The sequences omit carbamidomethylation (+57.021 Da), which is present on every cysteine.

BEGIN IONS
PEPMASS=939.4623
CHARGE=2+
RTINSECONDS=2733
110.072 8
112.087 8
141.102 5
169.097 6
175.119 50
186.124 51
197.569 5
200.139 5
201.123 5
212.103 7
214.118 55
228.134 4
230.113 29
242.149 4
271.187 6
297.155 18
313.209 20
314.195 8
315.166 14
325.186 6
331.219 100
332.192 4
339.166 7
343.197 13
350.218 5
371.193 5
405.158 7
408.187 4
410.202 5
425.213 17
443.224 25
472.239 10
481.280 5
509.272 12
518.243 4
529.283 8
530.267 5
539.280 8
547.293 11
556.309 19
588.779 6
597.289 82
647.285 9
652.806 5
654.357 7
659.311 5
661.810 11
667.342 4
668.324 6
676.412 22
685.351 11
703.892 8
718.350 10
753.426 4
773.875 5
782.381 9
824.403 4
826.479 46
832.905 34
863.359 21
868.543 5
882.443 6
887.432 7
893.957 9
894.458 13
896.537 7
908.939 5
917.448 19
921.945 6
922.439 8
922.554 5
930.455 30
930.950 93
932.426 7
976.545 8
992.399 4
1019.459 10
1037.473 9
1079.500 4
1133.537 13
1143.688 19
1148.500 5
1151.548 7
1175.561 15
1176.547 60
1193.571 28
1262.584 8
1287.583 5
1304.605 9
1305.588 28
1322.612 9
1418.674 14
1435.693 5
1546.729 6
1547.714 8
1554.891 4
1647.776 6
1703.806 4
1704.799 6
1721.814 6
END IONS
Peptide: NVTQIEPFCLETDRR (almost certain, 99%)
Formula: C79H128N24O27S
Calculated monoisotopic mass: 1876.9101 Da
Cleavages seen: 9 of 14
Protein: Targeting protein for Xklp2 (TPX2, Q9ULW0)
Neutral mass: 1876.910 Da
Stretches of unproven order: P7-E11, T12-D13
Annotation: Imm-R-NH3 = 112.087; y1 = 175.119; a2 = 186.124; VT internal = 201.123; TQ-H2O internal = 212.103; b2 = 214.118; TQ internal = 230.113; QI internal = 242.149; b3-H2O = 297.155; y2-H2O = 313.209; y2-NH3 = 314.195; b3 = 315.166; TQI-H2O internal = 325.186; y2 = 331.219; TQI internal = 343.197; QIE internal = 371.193; PFC internal = 405.158; b4-H2O = 425.213; b4 = 443.224; TQIE internal = 472.239; PFCL internal = 518.243; y4-H2O = 529.283; y4-NH3 = 530.267; b5-NH3 = 539.280; y4 = 547.293; b5 = 556.309; y9-NH3 2+ = 588.779; y9 2+ = 597.289; PFCLE internal = 647.285; y10-H2O 2+ = 652.806; y5-NH3 = 659.311; y10 2+ = 661.810; b6-H2O = 667.342; b6-NH3 = 668.324; b6 = 685.351; y11 2+ = 718.350; y12-NH3 2+ = 773.875; y12 2+ = 782.381; y13 2+ = 832.905; y14 2+ = 882.443; parent-H2O 2+ = 930.455; parent-NH3 2+ = 930.950; y7-NH3 = 932.426; y8-NH3 = 1079.500; y9-H2O = 1175.561; y9-NH3 = 1176.547; y9 = 1193.571; y10-H2O = 1304.605; y10-NH3 = 1305.588; y10 = 1322.612; y11-NH3 = 1418.674; y11 = 1435.693; y12-NH3 = 1546.729; b13 = 1547.714; y13-NH3 = 1647.776; b14 = 1703.806; b14 isotope = 1704.799

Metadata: Organism(s): Homo sapiens. Experimental condition: strain: HEK293; material: cells; extract: total proteome; method: SILAC labelling; fraction: 13. Digestion enzyme: trypsin. The fragmentation method was HCD.